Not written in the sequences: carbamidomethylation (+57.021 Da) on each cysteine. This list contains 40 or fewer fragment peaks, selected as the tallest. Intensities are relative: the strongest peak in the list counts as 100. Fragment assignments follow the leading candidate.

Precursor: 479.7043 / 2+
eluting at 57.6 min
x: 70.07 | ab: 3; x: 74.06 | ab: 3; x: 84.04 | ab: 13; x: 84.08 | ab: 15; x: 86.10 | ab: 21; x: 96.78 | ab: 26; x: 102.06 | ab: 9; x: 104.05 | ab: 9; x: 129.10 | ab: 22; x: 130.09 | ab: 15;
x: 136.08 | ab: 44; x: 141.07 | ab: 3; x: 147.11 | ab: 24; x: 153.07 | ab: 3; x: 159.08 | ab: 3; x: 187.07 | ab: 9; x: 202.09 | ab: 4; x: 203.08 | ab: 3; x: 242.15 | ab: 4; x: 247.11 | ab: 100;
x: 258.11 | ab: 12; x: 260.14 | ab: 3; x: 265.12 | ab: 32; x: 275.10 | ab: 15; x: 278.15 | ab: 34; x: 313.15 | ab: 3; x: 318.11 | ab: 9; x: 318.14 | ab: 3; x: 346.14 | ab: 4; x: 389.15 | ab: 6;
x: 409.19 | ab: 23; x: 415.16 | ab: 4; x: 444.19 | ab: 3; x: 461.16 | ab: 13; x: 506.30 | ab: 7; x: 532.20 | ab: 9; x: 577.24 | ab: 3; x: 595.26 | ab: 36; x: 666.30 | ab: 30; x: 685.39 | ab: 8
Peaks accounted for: 147.11 = y1 +K, 278.15 = y2 +M, 409.19 = y3 +M, 595.26 = y5 +DA, 666.30 = y6 +A, 129.10 = y1-H2O, 130.09 = y1-NH3, 260.14 = y2-H2O, 577.24 = y5-H2O, 275.10 = b2-H2O, 346.14 = b3-H2O, 461.16 = b4-H2O, 532.20 = b5-H2O, 102.06 = a1, 265.12 = a2, 159.08 = internal AD-CO, 187.07 = internal AD, 203.08 = internal AM, 258.11 = internal ADA, 318.11 = internal DAM, 389.15 = internal ADAM, 84.04 = imm. E-H2O, 84.08 = imm. K-NH3, 104.05 = imm. M, 136.08 = imm. Y
Hits:
1. EYADAMMK | 99%
Modifications: none; Calculated mass: 957.3936 Da; Precursor error: +0.5 ppm; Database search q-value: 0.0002; Protein: Dipeptide-binding protein (dppA, P23847); Residues: 189-196; Residues whose order the peaks leave open: E1-Y2, D4-A5

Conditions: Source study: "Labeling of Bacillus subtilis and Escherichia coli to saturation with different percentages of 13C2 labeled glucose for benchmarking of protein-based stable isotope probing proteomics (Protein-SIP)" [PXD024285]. Species in the dataset: Escherichia coli and Bacillus subtilis subsp. subtilis 6051-HGW. Sample conditions: strain: K12; material: cells; medium: M9 minimal medium with glucose; treatment: glucose-2-13C labeling; dose: 0% 13C2 glucose (natural abundance). Digestion: trypsin. Spectra were recorded on Q Exactive Plus using HCD fragmentation.